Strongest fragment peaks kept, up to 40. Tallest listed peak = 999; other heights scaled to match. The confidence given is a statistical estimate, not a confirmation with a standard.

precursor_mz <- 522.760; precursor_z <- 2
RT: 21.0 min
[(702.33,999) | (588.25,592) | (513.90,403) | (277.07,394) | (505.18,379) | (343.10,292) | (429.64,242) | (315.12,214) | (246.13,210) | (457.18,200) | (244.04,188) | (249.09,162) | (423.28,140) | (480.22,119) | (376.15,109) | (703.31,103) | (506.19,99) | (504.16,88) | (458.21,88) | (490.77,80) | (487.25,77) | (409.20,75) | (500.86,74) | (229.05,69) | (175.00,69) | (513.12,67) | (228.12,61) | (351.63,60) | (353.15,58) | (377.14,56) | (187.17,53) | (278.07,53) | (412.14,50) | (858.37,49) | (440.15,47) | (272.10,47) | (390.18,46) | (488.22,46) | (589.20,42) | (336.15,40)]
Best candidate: DAGVNPTSQR (confident)
Calculated monoisotopic mass: 1043.4996 Da
Matched intensity: 58%
Cleavages seen: 6 of 9
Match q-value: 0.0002
Taxon: Acidithiobacillus caldus
Order not fixed by the main ion series: D1-A2, P6-T7, S8-Q9
Peak annotations:
[(702.33,999) "y_6" | (588.25,592) "y_5" | (513.90,403) "parent-H2O 2+" | (277.07,394) "?" | (505.18,379) "?" | (343.10,292) "b_4" | (429.64,242) "y_8 2+" | (315.12,214) "a_4" | (246.13,210) "?" | (457.18,200) "b_5" | (244.04,188) "b_3" | (249.09,162) "?" | (423.28,140) "?" | (480.22,119) "?" | (376.15,109) "?" | (703.31,103) "y_6 13C" | (506.19,99) "?" | (504.16,88) "?" | (458.21,88) "?" | (490.77,80) "?" | (487.25,77) "?" | (409.20,75) "?" | (500.86,74) "?" | (229.05,69) "?" | (175.00,69) "y_1" | (513.12,67) "?" | (228.12,61) "?" | (351.63,60) "y_6 2+" | (353.15,58) "?" | (377.14,56) "?" | (187.17,53) "b_2" | (278.07,53) "?" | (412.14,50) "?" | (858.37,49) "y_8" | (440.15,47) "b_5-NH3" | (272.10,47) "?" | (390.18,46) "y_3" | (488.22,46) "?" | (589.20,42) "y_5 13C" | (336.15,40) "?"]

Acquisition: Sample origin: Acidithiobacillus caldus. Sample details: strain: DSM 8584; genome: GCF_000175575.2; setting: axenic continuous culture, 38 °C; medium: Mackintosh basal salt medium with 5 mM potassium tetrathionate, pH 2.0. Enzymatic digestion was performed using trypsin. Instrument: LTQ Orbitrap Elite; fragmentation: CID. Fragment tolerance: 0.5 m/z.